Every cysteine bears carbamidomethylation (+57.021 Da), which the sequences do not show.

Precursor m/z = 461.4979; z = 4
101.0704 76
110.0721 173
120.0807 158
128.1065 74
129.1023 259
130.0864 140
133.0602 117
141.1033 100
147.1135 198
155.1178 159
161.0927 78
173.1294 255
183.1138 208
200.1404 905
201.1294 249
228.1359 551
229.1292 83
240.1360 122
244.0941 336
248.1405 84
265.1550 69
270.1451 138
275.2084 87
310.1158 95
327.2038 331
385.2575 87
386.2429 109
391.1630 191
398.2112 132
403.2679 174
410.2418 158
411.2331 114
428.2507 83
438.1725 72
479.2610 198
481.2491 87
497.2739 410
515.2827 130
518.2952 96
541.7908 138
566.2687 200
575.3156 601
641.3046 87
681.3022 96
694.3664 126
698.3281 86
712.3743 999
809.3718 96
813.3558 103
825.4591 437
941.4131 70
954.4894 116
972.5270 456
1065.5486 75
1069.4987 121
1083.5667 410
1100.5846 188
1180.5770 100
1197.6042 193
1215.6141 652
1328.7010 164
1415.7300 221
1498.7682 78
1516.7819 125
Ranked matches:
1. NIVTSLDQFLHGDQKK - 0.99
PTMs: none
Formula: C81H131N23O26
Theoretical neutral mass: 1841.9636 Da
Error: -0.6 ppm
Intensity explained: 74%
Observed mass: 1841.962 Da
Residues whose order the peaks leave open: N1-I2
Fragment annotation: 101.0704 Q immonium, 110.0721 H immonium, 120.0807 F immonium, 129.1023 y1-H2O, 130.0864 y1-NH3, 147.1135 y1, 200.1404 a2, 228.1359 b2, 244.0941 int. DQ, 275.2084 y2, 310.1158 int. HGD, 327.2038 b3, 385.2575 y3-H2O, 386.2429 y3-NH3, 391.1630 int. DQF, 403.2679 y3, 410.2418 b4-H2O, 428.2507 b4, 438.1725 int. HGDQ, 497.2739 b5-H2O, 515.2827 b5, 518.2952 y4, 541.7908 y9-H2O++, 575.3156 y5, 694.3664 y6-H2O, 712.3743 y6, 825.4591 y7, 972.5270 y8, 1083.5667 y9-NH3, 1100.5846 y9, 1197.6042 y10-H2O, 1215.6141 y10, 1328.7010 y11, 1415.7300 y12, 1498.7682 y13-H2O, 1516.7819 y13

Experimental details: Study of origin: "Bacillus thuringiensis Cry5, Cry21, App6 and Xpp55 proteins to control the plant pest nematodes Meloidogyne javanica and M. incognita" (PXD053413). Sampled organism(s): Bacillus thuringiensis. Protein (10 µg) reduced with DTT, alkylated with iodoacetamide, trypsin digested; nanoLC on C18 (7–40% acetonitrile, 20 min) with data-dependent acquisition on a TripleTOF 6600plus. Protease for the digest: trypsin. The peptides were measured on TripleTOF 6600.